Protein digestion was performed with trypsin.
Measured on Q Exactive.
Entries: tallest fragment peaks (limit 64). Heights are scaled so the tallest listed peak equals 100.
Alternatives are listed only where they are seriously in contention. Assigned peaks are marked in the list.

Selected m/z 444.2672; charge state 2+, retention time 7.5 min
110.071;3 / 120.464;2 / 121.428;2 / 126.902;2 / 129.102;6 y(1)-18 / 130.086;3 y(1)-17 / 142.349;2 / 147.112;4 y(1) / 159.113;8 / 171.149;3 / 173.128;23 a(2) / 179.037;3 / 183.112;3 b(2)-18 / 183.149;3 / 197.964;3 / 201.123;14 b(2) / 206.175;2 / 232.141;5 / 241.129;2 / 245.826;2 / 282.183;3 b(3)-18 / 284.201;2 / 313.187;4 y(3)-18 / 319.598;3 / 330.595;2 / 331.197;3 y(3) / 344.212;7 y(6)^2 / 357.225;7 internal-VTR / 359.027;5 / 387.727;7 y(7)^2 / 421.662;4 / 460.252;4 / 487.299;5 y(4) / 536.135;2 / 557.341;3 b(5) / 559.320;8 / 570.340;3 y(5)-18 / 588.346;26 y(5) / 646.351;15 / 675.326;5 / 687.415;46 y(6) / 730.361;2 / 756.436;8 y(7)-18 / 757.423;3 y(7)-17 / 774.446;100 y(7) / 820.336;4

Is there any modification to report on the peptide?
No, none.

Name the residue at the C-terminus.
Residue: lysine (K).

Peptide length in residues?
It contains 8 residues.

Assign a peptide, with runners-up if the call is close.
ISVTRPSK 0.99

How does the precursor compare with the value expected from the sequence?
Calc. m/z 444.2691, error -4.2 ppm.

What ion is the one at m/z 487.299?
The m/z 487.299 peak is y(4), meaning the last 4 residues (RPSK), charge 1+.